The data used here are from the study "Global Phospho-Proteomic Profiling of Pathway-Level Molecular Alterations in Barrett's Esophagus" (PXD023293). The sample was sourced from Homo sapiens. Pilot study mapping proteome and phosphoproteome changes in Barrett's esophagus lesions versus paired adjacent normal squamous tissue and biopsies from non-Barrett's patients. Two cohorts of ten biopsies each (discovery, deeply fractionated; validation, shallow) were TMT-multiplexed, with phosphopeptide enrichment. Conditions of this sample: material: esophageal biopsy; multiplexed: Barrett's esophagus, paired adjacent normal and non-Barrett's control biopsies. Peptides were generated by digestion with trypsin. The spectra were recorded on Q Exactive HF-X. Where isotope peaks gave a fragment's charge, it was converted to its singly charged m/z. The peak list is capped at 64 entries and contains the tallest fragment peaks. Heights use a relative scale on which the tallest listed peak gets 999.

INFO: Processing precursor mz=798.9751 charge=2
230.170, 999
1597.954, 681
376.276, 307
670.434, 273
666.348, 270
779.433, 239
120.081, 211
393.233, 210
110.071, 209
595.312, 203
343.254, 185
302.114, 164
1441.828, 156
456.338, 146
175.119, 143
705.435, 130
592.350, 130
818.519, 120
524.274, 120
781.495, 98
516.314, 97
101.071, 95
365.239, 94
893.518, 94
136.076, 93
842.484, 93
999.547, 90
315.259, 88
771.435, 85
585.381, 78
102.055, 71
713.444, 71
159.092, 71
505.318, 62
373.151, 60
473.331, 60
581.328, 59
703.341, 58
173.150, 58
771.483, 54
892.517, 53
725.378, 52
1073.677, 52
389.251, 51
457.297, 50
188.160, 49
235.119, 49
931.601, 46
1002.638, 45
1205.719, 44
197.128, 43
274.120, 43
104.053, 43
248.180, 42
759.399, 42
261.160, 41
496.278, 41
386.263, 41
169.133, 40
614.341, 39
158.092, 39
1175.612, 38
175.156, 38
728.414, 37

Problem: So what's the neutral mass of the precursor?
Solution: First m/z − 1.00728, then × 2: 1595.936 Da.

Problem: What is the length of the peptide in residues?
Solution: The peptide has 10 residues.

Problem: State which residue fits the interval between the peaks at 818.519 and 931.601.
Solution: The residue mass of leucine or isoleucine (L/I) is 113.084, which matches the gap of 113.082.

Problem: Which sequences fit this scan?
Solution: {"(tmt)-YMAAIILSEK(tmt)": "99%"}

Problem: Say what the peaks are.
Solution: 376.276 = y1; 505.318 = y2; 592.350 = y3; 705.435 = y4; 818.519 = y5; 931.601 = y6; 1002.638 = y7; 1073.677 = y8; 393.233 = b1; 524.274 = b2; 595.312 = b3; 666.348 = b4; 779.433 = b5; 892.517 = b6; 457.297 = y6-H2O²⁺; 365.239 = a1; 496.278 = a2; 274.120 = int. MAA; 102.055 = imm(E); 104.053 = imm(M); 136.076 = imm(Y); 230.170 = intact tag

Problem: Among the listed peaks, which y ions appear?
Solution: y1, y2, y3, y4, y5, y6, y7 and y8.

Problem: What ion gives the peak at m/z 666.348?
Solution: Peak m/z 666.348 -> b4: the first 4 residues (YMAA), charge 1+.